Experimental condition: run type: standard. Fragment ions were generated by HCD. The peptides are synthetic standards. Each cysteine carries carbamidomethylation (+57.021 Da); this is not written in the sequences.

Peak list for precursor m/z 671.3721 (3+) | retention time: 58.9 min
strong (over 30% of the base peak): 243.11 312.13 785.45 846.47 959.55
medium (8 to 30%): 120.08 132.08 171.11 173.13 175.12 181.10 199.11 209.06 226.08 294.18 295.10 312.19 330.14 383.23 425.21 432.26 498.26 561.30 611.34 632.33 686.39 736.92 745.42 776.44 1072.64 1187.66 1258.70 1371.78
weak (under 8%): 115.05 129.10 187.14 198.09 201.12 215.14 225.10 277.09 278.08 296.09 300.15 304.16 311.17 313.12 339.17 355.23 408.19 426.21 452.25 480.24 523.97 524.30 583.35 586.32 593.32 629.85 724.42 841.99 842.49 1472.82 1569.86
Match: NQSIPTLADLLTLAEKER
P(correct): 99%
Mods: none
Calculated monoisotopic mass: 2011.0950 Da
Error: -0.2 ppm
Bond coverage: 16 of 17
Observed mass: 2011.094 Da
Stretches of unproven order: N1-Q2
Fragment assignments:
m/z 171.11: int(PT-CO)
m/z 173.13: int(SI-CO)
m/z 175.12: y1
m/z 181.10: int(PT-H2O)
m/z 187.14: int(TL-CO)
m/z 199.11: int(PT)
m/z 201.12: int(SI)
m/z 215.14: int(TL)
m/z 225.10: b2-H2O
m/z 226.08: b2-NH3
m/z 243.11: b2
m/z 294.18: int(IPT-H2O)
m/z 300.15: int(LAD)
m/z 304.16: y2
m/z 312.13: b3-H2O
m/z 312.19: int(IPT)
m/z 313.12: b3-NH3
m/z 330.14: b3
m/z 383.23: int(PTLA)
m/z 425.21: b4-H2O
m/z 432.26: y3
m/z 498.26: int(PTLAD)
m/z 561.30: y4
m/z 611.34: int(PTLADL)
m/z 629.85: y11^2+
m/z 632.33: y5
m/z 686.39: y12^2+
m/z 736.92: y13^2+
m/z 745.42: y6
m/z 776.44: y14-H2O^2+
m/z 785.45: y14^2+
m/z 841.99: y15^2+
m/z 842.49: y15^2+ iso1
m/z 846.47: y7
m/z 959.55: y8
m/z 1072.64: y9
m/z 1187.66: y10
m/z 1258.70: y11
m/z 1371.78: y12
m/z 1472.82: y13